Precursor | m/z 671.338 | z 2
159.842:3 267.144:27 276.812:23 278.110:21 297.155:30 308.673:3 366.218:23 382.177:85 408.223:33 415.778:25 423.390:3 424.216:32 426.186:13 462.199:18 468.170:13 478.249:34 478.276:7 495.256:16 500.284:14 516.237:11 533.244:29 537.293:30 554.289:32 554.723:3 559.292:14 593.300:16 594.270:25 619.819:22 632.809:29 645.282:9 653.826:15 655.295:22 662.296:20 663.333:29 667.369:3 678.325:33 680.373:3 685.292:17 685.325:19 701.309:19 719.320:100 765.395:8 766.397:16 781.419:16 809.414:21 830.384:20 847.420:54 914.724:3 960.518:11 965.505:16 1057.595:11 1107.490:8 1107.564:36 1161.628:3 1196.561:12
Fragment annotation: [(662.296, "y5"), (719.320, "y6"), (847.420, "y7"), (424.216, "y7^2"), (960.518, "y8"), (1107.564, "y9"), (554.289, "y9^2"), (382.177, "b3"), (495.256, "b4"), (680.373, "b6"), (809.414, "b7"), (516.237, "y4-NH3"), (645.282, "y5-NH3"), (701.309, "y6-H2O"), (830.384, "y7-NH3"), (781.419, "a7")]
Sequence: SFFLKGEEQEK
Match confidence: high
Not ruled out: none close
PTMs: none
Calculated mass: 1340.6612 Da
Matched intensity: 42%
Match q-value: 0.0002
Measured neutral mass: 1340.661 Da
Stretches of unproven order: S1-F2, E8-K11

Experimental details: Derived from Nicotiana benthamiana. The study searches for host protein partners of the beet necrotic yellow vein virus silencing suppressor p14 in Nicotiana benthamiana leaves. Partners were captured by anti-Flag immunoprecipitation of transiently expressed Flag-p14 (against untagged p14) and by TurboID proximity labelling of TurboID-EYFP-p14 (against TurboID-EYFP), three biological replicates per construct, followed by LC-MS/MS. Experimental condition: material: leaf; treatment: TurboID-EYFP-p14 (bait); extract: streptavidin enrichment of biotinylated proteins; dose: 200 µM biotin; time: 40 h post-infiltration plus 6 h biotin; method: timsTOF Pro 2, DDA. Proteolysis: trypsin.